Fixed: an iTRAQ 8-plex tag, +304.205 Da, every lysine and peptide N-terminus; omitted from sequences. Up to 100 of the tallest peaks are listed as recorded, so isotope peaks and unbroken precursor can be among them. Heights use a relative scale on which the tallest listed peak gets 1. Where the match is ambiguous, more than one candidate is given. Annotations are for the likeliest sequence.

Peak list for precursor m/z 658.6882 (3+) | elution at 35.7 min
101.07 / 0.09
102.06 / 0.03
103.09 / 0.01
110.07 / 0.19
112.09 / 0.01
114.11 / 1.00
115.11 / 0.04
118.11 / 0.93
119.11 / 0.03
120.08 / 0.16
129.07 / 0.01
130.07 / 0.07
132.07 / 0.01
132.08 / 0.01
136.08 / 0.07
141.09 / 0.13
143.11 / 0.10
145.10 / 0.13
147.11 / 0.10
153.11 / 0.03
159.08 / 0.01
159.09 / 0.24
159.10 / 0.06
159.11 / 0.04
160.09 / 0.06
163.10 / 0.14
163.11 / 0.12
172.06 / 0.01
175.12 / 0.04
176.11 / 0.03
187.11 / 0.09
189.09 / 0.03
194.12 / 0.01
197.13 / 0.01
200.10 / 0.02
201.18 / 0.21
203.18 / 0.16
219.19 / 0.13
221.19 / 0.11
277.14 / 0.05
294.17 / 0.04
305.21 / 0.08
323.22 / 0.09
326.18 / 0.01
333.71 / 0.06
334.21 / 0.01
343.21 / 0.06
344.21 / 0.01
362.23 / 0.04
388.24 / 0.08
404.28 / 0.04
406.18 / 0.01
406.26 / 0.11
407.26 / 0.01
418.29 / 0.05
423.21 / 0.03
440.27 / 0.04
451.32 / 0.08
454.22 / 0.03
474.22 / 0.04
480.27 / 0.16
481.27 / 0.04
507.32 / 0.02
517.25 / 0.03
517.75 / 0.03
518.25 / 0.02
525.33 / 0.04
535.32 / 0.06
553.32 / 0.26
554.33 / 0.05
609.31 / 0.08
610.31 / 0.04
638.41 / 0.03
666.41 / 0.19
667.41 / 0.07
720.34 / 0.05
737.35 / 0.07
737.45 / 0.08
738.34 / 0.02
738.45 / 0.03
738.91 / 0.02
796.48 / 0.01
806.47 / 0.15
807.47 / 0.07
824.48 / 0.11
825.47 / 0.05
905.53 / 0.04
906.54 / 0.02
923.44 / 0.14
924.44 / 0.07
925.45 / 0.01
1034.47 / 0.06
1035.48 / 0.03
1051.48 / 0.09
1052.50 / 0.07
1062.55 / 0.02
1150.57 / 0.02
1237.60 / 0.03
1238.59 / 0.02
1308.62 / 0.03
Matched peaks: 187.11 -> y2 +PA | 343.21 -> y3 +R | 480.27 -> y4 +H | 609.31 -> y5 +E | 737.35 -> y6 +Q | 923.44 -> y7 +W | 1150.57 -> y9 +VQ | 1237.60 -> y10 +S | 1308.62 -> y11 +A | 406.26 -> b1 +T | 553.32 -> b2 +F | 666.41 -> b3 +L | 737.45 -> b4 +A | 824.48 -> b5 +S | 326.18 -> y3-NH3 | 720.34 -> y6-NH3 | 1034.47 -> y8-NH3 | 517.25 -> y8-H2O²⁺ | 517.75 -> y8-NH3²⁺ | 535.32 -> b2-H2O | 806.47 -> b5-H2O | 905.53 -> b6-H2O | 525.33 -> a2 | 638.41 -> a3 | 159.08 -> int. AS | 294.17 -> int. HR | 423.21 -> int. EHR | 101.07 -> imm. Q | 102.06 -> imm. E | 110.07 -> imm. H | 112.09 -> imm. R-NH3 | 159.09 -> imm. W | 114.11 -> reporter | 115.11 -> reporter | 118.11 -> reporter | 119.11 -> reporter | 344.21 -> y3 M+1 | 407.26 -> b1 M+1 | 481.27 -> y4 M+1 | 518.25 -> y8-NH3²⁺ M+1 | 554.33 -> b2 M+1 | 610.31 -> y5 M+1 | 667.41 -> b3 M+1 | 738.45 -> b4 M+1 | 807.47 -> b5-H2O M+1 | 825.47 -> b5 M+1 | 906.54 -> b6-H2O M+1 | 924.44 -> y7 M+1
Sequences that fit:
* TFLASVQWQEHRPA (confidence 99%)
PTMs: only the fixed ones
Formula: C83[13C]7H136N25[15N]O24
Calculated monoisotopic mass: 1973.0426 Da
Precursor mass error: +0.1 ppm
Share of listed intensity explained: 63%
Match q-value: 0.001

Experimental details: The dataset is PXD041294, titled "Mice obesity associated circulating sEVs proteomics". The sample was digested using trypsin. Spectra were acquired on Q Exactive.